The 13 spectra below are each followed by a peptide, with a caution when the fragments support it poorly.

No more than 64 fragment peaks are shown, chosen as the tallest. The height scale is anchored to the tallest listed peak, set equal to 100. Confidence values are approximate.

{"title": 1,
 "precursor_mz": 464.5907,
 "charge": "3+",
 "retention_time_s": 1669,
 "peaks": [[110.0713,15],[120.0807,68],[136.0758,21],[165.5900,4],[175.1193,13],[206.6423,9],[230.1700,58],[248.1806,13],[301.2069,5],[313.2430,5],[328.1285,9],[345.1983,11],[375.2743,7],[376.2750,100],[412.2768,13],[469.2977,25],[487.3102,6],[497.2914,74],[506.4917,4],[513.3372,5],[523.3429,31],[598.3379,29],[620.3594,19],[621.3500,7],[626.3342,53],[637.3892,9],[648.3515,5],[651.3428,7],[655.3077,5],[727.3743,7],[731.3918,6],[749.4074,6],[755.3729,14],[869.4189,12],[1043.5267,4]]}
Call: [TMT6plex]-D[Dehydrated]LGEENFK[TMT6plex]
How sure: 0.40
Alternatives: [TMT6plex]-DLGE[Dehydrated]ENFK[TMT6plex], 0.15
The doubt is over which residue is modified.
Peak identities under the best match:
120.08  F immonium
230.17  whole tag
376.28  y1
412.28  a2
469.30  a3
497.29  b3
523.34  y2
598.34  a4
620.36  y3-NH3
626.33  b4
637.39  y3
749.41  y4-NH3
755.37  b5
869.42  b6

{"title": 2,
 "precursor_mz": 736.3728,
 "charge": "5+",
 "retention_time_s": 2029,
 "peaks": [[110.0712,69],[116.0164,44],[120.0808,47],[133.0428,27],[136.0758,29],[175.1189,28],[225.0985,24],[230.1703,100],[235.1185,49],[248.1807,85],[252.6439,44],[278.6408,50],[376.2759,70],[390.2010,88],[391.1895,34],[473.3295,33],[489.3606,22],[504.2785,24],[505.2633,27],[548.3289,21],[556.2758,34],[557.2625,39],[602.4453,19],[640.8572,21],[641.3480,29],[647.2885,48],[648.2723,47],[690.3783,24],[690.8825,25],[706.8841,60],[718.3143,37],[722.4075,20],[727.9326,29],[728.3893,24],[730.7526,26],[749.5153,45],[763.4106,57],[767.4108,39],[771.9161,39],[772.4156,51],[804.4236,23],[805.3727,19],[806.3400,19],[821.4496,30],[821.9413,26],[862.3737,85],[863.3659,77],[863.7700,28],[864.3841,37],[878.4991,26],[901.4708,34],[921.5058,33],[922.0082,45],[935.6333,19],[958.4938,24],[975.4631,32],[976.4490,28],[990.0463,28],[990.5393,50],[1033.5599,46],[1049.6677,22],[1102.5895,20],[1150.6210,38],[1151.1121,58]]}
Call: [TMT6plex]-C[Carbamidomethyl]PC[Carbamidomethyl]ASGLLC[Carbamidomethyl]QPHSHSLVYVC[Carbamidomethyl]K[TMT6plex]PTFVGSR picked at isotope +2
How sure: 0.65
Alternatives: [TMT6plex]-C[Carbamidomethyl]PC[Carbamidomethyl]ASGLLC[Carbamidomethyl]Q[Deamidated]PHSHSLVYVC[Carbamidomethyl]K[TMT6plex]PTFVGSR picked at isotope +1, 0.35
The 1 Da shift has two readings: isotope or deamidation.
Peak identities under the best match:
110.07  H immonium
120.08  F immonium
133.04  C(cam) immonium
136.08  Y immonium
175.12  y1
230.17  whole tag
390.20  b1
640.86  y9++
647.29  b3
690.38  y10++
690.88  y10++ isotope
718.31  b4
763.41  y7
767.41  y18+++
771.92  y11++
772.42  y11++ isotope
821.45  y12++
862.37  b6
921.51  y14++
922.01  y14++ isotope
975.46  b7
990.05  y15++
990.54  y15++ isotope
1033.56  y16++
1150.62  y18++

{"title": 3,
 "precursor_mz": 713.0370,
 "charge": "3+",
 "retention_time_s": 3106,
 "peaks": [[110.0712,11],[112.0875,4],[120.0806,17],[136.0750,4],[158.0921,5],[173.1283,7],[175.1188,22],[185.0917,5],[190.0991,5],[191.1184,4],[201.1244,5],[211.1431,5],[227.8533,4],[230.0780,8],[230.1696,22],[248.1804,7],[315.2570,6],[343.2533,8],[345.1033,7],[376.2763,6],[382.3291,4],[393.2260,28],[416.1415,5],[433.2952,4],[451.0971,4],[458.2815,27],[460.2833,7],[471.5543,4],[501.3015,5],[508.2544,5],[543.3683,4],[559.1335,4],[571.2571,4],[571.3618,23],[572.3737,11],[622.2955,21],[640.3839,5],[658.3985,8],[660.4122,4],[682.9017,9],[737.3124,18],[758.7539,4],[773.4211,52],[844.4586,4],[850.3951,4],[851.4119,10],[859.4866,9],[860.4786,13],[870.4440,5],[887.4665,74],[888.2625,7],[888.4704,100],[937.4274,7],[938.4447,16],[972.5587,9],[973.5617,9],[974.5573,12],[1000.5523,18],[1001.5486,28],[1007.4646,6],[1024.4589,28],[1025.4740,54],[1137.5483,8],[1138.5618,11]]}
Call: [TMT6plex]-IDLSN[Deamidated]NLISSIDNDAFR
How sure: 0.95
Alternatives: none in contention
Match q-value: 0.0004
Peak identities:
112.09  R-NH3 immonium
120.08  F immonium
158.09  y1-NH3
173.13  internal-LS-CO
175.12  y1
201.12  internal-LS
230.08  internal-N[Deamidated]N
230.17  whole tag
315.26  a1
343.25  b1
345.10  internal-DND
393.23  y3
416.14  internal-DNDA
458.28  b2
508.25  y4
543.37  a3
571.36  b3
622.30  y5
640.38  b4-H2O
658.40  b4
737.31  y6
773.42  b5
850.40  y7
870.44  b6-NH3
887.47  b6
937.43  y8
972.56  a7
973.56  a7 isotope
1000.55  b7
1024.46  y9
1137.55  y10
1138.56  y10 isotope

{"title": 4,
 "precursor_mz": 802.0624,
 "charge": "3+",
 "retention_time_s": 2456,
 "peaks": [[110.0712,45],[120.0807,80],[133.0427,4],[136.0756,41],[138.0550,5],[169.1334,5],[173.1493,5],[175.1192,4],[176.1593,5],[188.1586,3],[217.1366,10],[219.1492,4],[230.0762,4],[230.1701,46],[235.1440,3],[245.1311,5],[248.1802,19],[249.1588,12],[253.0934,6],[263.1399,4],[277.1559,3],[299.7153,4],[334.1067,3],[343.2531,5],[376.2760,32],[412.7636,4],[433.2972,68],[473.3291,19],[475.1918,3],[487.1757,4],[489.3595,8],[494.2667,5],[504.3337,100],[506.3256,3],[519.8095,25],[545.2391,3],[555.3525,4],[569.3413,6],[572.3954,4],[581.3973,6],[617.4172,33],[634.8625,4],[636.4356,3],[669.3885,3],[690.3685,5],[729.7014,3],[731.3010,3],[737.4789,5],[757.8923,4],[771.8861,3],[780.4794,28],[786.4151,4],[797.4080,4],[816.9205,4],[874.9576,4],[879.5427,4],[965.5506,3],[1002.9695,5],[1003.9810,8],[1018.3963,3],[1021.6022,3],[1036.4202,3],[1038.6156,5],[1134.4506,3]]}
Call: IMNGEADAM[Oxidation]SLDGGFVYIAGK[TMT6plex]
How sure: 0.99
Alternatives: none in contention
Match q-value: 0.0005
Peak identities:
120.08  F immonium
136.08  Y immonium
217.14  a2
230.08  internal-DGG
230.17  whole tag
235.14  internal-VY-CO
245.13  b2
249.16  internal-YI-CO
263.14  internal-VY
277.16  internal-YI
334.11  internal-DAM[Oxidation]
376.28  y1
433.30  y2
504.33  y3
545.24  b5
617.42  y4
731.30  b7
780.48  y5
879.54  y6
1018.40  b10-H2O

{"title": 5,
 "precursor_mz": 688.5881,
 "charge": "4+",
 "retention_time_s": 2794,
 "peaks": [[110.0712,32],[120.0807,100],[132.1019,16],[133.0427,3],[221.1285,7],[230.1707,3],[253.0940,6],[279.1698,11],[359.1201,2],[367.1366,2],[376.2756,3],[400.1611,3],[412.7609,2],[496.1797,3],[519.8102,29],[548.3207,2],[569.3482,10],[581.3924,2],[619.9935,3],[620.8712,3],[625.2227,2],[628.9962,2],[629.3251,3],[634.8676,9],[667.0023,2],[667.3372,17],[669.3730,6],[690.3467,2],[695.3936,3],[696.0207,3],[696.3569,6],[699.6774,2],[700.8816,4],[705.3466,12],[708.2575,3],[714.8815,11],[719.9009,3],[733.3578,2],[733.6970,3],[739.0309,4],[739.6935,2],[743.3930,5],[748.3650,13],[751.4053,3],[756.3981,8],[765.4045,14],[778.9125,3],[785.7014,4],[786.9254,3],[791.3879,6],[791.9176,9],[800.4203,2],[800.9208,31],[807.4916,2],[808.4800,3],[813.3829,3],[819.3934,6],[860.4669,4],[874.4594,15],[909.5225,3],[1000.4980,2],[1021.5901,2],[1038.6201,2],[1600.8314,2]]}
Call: [TMT6plex]-LVRPEVDVMC[Carbamidomethyl]TAFHDNEETFL
How sure: 0.99
Alternatives: none in contention
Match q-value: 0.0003
Peak identities:
110.07  H immonium
120.08  F immonium
132.10  y1
133.04  C(cam) immonium
230.17  whole tag
253.09  internal-HD
279.17  y2
359.12  internal-DNE
367.14  internal-HDN
400.16  internal-FHD
412.76  b5++
496.18  internal-HDNE
519.81  b7++
569.35  b8++
581.39  b3-NH3
629.00  b14+++
629.33  b14+++ isotope
634.87  b9++
667.34  b15+++
705.35  b16+++
714.88  b10++
748.37  b17+++
756.40  b11-H2O++
765.40  b11++
791.39  b18+++
791.92  b12-H2O++
800.92  b12++
807.49  b5-NH3
874.46  b13++
1000.50  b15++
1021.59  b7-NH3
1038.62  b7
1600.83  b12

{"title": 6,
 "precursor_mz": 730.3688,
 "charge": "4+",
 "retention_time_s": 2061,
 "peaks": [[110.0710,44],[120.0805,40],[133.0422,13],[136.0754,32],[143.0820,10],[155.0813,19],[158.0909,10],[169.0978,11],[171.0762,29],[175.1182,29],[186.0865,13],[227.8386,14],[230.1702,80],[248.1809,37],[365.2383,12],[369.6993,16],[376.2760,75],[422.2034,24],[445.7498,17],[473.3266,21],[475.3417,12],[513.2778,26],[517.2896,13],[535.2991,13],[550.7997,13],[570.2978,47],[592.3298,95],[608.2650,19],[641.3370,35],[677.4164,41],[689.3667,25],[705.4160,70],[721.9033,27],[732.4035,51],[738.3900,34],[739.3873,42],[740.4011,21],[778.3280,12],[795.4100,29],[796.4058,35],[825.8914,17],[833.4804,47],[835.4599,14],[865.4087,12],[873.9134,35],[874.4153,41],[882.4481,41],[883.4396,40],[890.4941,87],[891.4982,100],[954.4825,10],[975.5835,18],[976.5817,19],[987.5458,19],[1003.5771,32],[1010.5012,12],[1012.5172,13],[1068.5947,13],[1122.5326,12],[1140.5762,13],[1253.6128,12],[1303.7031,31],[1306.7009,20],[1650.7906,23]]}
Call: [TMT6plex]-GFTGLQGLP[Oxidation]GPPGPSGDQGASGPAGPSGPR
How sure: 0.15
Alternatives: [TMT6plex]-GFTGLQGLPGPP[Oxidation]GPSGDQGASGPAGPSGPR, 0.15
The doubt is over which residue is modified.
Peak identities under the best match:
120.08  F immonium
158.09  y1-NH3
175.12  y1
230.17  whole tag
369.70  y8++
422.20  internal-P[Oxidation]GPPG
513.28  y5
570.30  y6
592.33  b4
641.34  y7
677.42  a5
705.42  b5
738.39  y8
795.41  y9
833.48  b6
865.41  y10-NH3
882.45  y10
890.49  b7
975.58  a8
976.58  a8 isotope
1003.58  b8
1010.50  y12

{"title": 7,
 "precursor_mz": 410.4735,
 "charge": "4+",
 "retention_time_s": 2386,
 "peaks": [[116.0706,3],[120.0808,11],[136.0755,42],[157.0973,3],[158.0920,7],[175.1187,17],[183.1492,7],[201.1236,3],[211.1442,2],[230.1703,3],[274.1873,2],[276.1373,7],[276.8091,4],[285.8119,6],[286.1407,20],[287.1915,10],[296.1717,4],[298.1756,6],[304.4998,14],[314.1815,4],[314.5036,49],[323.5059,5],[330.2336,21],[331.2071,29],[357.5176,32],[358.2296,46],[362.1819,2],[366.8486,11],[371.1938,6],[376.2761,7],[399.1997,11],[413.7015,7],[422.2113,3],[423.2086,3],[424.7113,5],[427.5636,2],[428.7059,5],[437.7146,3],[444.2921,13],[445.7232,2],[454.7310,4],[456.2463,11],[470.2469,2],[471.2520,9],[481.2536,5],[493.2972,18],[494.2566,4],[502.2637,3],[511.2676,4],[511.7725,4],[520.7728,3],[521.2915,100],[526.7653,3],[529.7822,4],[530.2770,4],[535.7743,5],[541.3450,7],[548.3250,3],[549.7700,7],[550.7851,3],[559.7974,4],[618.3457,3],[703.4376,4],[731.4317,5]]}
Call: [TMT6plex]-GAYPLSIEPIGVR plus a calcium ion in place of two protons (+37.947 Da), site not determined
How sure: 0.90
Alternatives: none in contention
Peak identities:
136.08  Y immonium
157.10  internal-GV
158.09  y1-NH3
175.12  y1
183.15  internal-PL-CO
201.12  internal-LS
211.14  internal-PL
230.17  whole tag
274.19  y2
287.19  b1
298.18  internal-PLS
314.18  y3-NH3
330.23  a2
331.21  y3
358.23  b2
444.29  y4
445.72  y8-H2O++
454.73  y8++
493.30  a3
502.26  y9-H2O++
511.27  y9++
511.77  y9++ isotope
521.29  b3
541.35  y5
559.80  y10++
618.35  b4
703.44  a5
731.43  b5

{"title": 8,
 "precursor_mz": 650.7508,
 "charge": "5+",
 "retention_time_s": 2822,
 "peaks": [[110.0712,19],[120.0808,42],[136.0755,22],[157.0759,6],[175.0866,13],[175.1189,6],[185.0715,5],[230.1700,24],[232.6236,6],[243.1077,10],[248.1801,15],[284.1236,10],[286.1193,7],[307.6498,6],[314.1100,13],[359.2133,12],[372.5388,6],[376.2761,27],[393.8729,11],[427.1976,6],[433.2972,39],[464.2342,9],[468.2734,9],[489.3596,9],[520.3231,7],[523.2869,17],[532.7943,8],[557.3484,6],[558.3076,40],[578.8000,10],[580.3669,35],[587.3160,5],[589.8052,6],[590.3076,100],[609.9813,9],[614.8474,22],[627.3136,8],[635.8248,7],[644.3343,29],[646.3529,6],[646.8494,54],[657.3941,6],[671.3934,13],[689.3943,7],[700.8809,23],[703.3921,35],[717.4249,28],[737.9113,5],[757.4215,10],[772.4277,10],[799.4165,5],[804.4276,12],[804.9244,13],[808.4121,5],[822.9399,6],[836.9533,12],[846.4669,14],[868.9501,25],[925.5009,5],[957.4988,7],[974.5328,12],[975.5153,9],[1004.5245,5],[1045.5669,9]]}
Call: [TMT6plex]-SMGGK[TMT6plex]EDLIW[Dioxidation]ELLNQAQEHFGK[TMT6plex]
How sure: 0.65
Alternatives: [TMT6plex]-SM[Dioxidation]GGK[TMT6plex]EDLIWELLNQAQEHFGK[TMT6plex], 0.25
The doubt is over which residue is modified.
Peak identities under the best match:
110.07  H immonium
120.08  F immonium
230.17  whole tag
359.21  y4++
376.28  y1
433.30  y2
523.29  y7++
578.80  y8-NH3++
580.37  y3
587.32  y8++
635.82  y9-NH3++
644.33  y9++
700.88  y10++
717.42  y4
757.42  y11++
804.43  b10++
804.92  b10++ isotope
846.47  y5
868.95  b11++
925.50  b12++
957.50  y6-NH3
974.53  y6
1045.57  y7

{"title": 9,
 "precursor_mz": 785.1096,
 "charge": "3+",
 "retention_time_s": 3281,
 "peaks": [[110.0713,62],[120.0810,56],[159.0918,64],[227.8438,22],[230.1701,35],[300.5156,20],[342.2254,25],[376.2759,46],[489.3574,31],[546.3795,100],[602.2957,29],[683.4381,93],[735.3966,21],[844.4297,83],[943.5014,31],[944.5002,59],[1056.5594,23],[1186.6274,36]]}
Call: [TMT6plex]-EN[Deamidated]QLEVLEVSWLHGLK[TMT6plex]
How sure: 0.70
Alternatives: [TMT6plex]-ENQ[Deamidated]LEVLEVSWLHGLK[TMT6plex], 0.25
The doubt is over which residue is modified.
Peak identities under the best match:
110.07  H immonium
159.09  W immonium
230.17  whole tag
342.23  y4++
376.28  y1
489.36  y2
546.38  y3
602.30  b3
683.44  y4
844.43  b5
943.50  b6
1056.56  b7

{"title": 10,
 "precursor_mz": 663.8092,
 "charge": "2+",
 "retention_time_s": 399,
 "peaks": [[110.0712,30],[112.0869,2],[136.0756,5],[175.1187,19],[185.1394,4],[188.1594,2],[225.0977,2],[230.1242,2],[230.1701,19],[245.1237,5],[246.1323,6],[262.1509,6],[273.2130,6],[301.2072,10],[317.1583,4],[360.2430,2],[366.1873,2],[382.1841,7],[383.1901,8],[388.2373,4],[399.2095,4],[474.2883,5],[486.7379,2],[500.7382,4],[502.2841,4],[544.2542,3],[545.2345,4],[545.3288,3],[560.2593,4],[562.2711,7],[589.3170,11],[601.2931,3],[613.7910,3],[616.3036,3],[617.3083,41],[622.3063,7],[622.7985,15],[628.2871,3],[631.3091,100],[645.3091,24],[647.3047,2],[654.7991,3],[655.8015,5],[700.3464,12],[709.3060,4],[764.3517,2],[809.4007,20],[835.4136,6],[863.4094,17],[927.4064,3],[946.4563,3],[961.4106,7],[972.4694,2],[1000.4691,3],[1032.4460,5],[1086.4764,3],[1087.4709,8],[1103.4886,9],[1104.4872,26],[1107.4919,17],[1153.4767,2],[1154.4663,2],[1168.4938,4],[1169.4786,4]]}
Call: [TMT6plex]-ASNDM[Oxidation]YHSR picked at isotope +1
How sure: 0.99
Alternatives: none in contention
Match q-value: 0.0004
Peak identities:
110.07  H immonium
112.09  R-NH3 immonium
136.08  Y immonium
175.12  y1
230.17  whole tag
245.12  y2-NH3
262.15  y2
273.21  a1
301.21  b1
360.24  a2
382.18  y3-NH3
388.24  b2
399.21  y3
474.29  a3
502.28  b3
562.27  y4
589.32  a4
617.31  b4
631.31  p-CH4SO++
645.31  y5-CH4SO
654.80  p-NH3++
700.35  b5-CH4SO
709.31  y5
863.41  b6-CH4SO
927.41  b6
961.41  y8-CH4SO
1000.47  b7-CH4SO

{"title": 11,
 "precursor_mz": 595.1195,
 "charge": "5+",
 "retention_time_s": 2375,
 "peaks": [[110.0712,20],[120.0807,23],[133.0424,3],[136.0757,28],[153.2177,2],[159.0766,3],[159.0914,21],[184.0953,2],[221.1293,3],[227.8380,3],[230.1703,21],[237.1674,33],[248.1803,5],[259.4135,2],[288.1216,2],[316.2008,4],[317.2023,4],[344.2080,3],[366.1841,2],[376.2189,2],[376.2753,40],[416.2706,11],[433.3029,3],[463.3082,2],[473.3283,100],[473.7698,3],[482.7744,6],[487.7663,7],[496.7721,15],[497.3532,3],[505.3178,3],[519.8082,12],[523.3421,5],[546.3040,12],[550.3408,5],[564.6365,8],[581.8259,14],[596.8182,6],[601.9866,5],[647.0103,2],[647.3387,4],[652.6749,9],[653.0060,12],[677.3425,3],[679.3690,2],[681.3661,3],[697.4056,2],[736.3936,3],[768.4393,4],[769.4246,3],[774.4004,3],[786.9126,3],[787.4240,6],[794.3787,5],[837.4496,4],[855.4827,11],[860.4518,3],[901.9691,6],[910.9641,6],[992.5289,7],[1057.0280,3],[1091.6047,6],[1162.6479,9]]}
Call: [TMT6plex]-SVPPSASHVAPT[Dehydrated]ETFTYEWTVPK[TMT6plex]
How sure: 0.45
Alternatives: [TMT6plex]-SVPPSASHVAPTE[Dehydrated]TFTYEWTVPK[TMT6plex], 0.35; [TMT6plex]-SVPPSASHVAPTET[Dehydrated]FTYEWTVPK[TMT6plex], 0.10
The doubt is over which residue is modified.
Peak identities under the best match:
110.07  H immonium
120.08  F immonium
136.08  Y immonium
159.08  internal-SA
159.09  W immonium
230.17  whole tag
237.17  y2++
317.20  b1
376.28  y1
416.27  b2
473.33  y2
487.77  b8-H2O++
496.77  b8++
546.30  b9++
581.83  b10++
697.41  b5
736.39  b13++
768.44  b6
786.91  b14++
855.48  b7
860.45  b15++
901.97  b16-H2O++
910.96  b16++
992.53  b8
1057.03  b18++
1091.60  b9
1162.65  b10

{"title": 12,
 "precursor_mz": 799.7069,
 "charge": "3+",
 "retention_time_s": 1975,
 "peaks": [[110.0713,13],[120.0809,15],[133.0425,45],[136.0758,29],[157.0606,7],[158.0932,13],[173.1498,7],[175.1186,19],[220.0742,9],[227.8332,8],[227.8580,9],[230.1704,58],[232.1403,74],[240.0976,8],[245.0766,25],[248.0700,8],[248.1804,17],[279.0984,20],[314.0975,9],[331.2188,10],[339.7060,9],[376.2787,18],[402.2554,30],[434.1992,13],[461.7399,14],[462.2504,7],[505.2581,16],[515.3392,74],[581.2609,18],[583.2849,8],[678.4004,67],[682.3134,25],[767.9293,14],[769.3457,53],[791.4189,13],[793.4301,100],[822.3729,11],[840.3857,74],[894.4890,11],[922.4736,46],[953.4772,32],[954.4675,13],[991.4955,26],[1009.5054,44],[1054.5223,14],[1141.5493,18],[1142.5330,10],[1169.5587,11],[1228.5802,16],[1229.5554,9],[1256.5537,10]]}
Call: [TMT6plex]-TALYDESC[Carbamidomethyl]SSTLASTFSN[Deamidated]GR
How sure: 0.99
Alternatives: none in contention
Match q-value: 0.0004
Peak identities:
120.08  F immonium
133.04  C(cam) immonium
136.08  Y immonium
158.09  y1-NH3
175.12  y1
220.07  internal-SC[Carbamidomethyl]-CO
230.17  whole tag
232.14  y2
245.08  internal-DE
248.07  internal-SC[Carbamidomethyl]
279.10  internal-YD
331.22  b1
402.26  b2
434.20  y4
515.34  b3
581.26  y5
678.40  b4
682.31  y6
769.35  y7
793.43  b5
822.37  y8-H2O
840.39  y8
922.47  b6
953.48  y9
991.50  b7-H2O
1009.51  b7
1054.52  y10
1141.55  y11
1228.58  y12
1256.55  b9

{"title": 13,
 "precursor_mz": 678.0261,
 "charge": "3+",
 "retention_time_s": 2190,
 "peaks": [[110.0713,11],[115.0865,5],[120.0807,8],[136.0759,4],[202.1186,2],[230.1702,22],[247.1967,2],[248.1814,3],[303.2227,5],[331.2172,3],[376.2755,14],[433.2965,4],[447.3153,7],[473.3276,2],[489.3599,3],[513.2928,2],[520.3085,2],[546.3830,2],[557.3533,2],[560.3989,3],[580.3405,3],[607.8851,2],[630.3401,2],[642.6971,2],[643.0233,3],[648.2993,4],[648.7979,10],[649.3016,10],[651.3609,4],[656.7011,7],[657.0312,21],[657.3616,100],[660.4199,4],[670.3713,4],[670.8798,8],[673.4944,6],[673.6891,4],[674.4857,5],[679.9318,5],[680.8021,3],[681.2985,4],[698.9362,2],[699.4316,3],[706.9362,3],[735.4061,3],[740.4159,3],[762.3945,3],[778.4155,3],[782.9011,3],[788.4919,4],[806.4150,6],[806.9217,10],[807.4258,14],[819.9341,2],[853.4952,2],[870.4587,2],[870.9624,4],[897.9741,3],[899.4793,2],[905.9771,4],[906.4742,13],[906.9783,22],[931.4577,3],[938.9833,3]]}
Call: [TMT6plex]-TM[Oxidation]SEVGGSVEDLIAK[TMT6plex] plus a sodium ion in place of a proton (+21.982 Da), site not determined
How sure: 0.40
Alternatives: none in contention
Peak identities:
230.17  whole tag
303.22  a1
331.22  b1
376.28  y1
447.32  y2
560.40  y3
673.49  y4

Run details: Sample: Homo sapiens. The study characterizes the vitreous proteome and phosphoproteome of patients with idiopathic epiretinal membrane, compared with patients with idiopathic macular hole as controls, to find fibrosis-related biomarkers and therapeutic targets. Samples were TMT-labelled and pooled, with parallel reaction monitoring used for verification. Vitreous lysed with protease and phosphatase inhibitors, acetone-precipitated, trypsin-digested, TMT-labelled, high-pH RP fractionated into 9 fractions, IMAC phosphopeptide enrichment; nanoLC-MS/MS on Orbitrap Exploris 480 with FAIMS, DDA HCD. Sample details: material: vitreous humor. Proteolysis was carried out with trypsin. The instrument in this experiment was Orbitrap Exploris 480; ions were fragmented by HCD.